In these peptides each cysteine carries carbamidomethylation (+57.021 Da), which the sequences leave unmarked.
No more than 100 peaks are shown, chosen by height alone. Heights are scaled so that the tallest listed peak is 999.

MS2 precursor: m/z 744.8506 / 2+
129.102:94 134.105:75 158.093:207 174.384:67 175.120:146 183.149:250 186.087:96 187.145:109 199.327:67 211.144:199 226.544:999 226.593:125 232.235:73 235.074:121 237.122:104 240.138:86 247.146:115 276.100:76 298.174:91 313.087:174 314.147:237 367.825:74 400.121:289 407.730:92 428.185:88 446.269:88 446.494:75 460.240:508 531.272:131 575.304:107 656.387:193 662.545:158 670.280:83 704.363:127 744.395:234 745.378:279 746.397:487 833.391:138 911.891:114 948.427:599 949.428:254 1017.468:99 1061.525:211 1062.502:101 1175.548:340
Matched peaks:
a2: 158.093
b2: 186.087
b3: 314.147
b4: 428.185
y4: 446.269
y5: 575.304
y6: 704.363
y7: 833.391
y8: 948.427
y8 13C: 949.428
y9: 1061.525
y10: 1175.548
Peptide: NAQNIDEEEGRTL
Assignment confidence: 99%
Modifications: none
Calculated monoisotopic mass: 1487.6852 Da
Mass error: +1.0 ppm
Share of listed intensity explained: 30%
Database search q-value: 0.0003
Protein: Thymidine kinase (tdk, H9UC68)
Taxon: Fervidobacterium pennivorans
Precursor neutral mass: 1487.687 Da
Residues whose order the peaks leave open: N1-A2, G10-L13

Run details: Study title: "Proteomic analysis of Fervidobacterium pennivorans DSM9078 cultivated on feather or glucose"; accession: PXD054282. Sample organism: Fervidobacterium pennivorans DSM 9078. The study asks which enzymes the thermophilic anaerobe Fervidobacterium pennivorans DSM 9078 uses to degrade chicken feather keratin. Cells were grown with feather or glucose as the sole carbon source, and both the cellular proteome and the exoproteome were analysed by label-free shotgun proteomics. Experimental condition: strain: DSM 9078; genome: CP003260. Digestion protease: trypsin. The instrument used was Orbitrap Exploris 480.